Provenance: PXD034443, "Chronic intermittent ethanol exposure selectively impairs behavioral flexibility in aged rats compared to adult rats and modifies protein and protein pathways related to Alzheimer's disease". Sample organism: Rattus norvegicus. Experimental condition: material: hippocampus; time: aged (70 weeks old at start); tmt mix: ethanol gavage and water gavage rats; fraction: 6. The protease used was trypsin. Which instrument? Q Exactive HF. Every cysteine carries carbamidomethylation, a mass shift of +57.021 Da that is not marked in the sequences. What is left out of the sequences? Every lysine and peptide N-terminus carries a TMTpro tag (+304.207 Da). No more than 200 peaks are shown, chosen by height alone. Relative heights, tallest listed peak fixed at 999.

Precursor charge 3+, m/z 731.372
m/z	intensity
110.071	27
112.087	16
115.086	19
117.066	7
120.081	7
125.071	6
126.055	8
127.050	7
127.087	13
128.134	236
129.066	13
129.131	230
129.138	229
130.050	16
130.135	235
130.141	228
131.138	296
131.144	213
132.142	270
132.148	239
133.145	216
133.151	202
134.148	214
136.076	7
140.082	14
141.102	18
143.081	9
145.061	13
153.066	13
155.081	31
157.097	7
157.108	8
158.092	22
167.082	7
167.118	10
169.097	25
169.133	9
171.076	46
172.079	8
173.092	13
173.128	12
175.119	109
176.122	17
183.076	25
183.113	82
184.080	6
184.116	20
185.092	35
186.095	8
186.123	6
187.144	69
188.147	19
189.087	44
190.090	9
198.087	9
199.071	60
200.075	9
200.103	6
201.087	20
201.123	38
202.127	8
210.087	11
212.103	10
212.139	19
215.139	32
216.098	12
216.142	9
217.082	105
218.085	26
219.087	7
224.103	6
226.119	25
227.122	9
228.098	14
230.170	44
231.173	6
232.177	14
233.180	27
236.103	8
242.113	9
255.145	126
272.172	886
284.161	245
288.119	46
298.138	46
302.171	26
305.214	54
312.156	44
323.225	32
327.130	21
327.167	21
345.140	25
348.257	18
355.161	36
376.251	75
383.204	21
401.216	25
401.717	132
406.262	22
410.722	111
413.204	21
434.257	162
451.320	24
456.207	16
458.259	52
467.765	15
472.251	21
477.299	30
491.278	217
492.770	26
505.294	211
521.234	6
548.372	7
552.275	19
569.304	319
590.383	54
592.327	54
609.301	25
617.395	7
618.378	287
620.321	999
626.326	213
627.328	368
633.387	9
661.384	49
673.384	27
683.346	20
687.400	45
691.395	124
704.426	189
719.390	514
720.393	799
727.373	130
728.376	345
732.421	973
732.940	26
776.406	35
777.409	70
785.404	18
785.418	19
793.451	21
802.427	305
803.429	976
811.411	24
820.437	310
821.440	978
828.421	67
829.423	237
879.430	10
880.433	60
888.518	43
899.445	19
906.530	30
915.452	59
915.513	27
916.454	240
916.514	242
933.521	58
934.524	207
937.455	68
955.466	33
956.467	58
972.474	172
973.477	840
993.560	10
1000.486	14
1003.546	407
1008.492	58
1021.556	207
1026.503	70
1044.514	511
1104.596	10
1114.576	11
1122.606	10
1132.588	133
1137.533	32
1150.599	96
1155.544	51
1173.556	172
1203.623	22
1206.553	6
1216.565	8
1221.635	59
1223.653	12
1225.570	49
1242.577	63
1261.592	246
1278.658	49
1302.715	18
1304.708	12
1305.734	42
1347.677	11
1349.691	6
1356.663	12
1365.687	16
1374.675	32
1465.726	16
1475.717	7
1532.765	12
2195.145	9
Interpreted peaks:
112.087 → imm R-NH3
128.134 → reporter ion
129.131 → reporter ion
129.138 → reporter ion
130.135 → reporter ion
130.141 → reporter ion
131.138 → reporter ion
131.144 → reporter ion
132.142 → reporter ion
132.148 → reporter ion
133.145 → reporter ion
133.151 → reporter ion
134.148 → reporter ion
157.108 → y1-H2O
158.092 → y1-NH3
175.119 → y1
176.122 → y1 M+1
198.087 → internal AGS-H2O
216.098 → internal AGS
226.119 → internal GPA
227.122 → internal GPA M+1
255.145 → y2-NH3
272.172 → y2
284.161 → internal TLS-H2O
288.119 → internal SEA
298.138 → internal PAE
302.171 → internal TLS
305.214 → cleaved tag
327.167 → internal TGPA
345.140 → internal SEAG
348.257 → a1
355.161 → internal GPAE
376.251 → b1
383.204 → y3-H2O
401.216 → y3
472.251 → y4
491.278 → b2
552.275 → y5-NH3
569.304 → y5
592.327 → a3
609.301 → y6-NH3
620.321 → b3
626.326 → y6
691.395 → a4
719.390 → b4
727.373 → y7
802.427 → b5-H2O
820.437 → b5
828.421 → y8
915.452 → y9
915.513 → b6-H2O
933.521 → b6
972.474 → y10
1465.726 → b12
Top candidate: ADEVTLSEAGSTTGPAEPR
Estimated probability: 99%
Molecular formula: C85[13C]7H151N23[15N]2O36 | Calculated monoisotopic mass: 2191.0929 Da | Explained intensity: 41% | Bond coverage: 16 of 18 | Protein's organism: Rattus norvegicus | Residues whose order the peaks leave open: S7-A9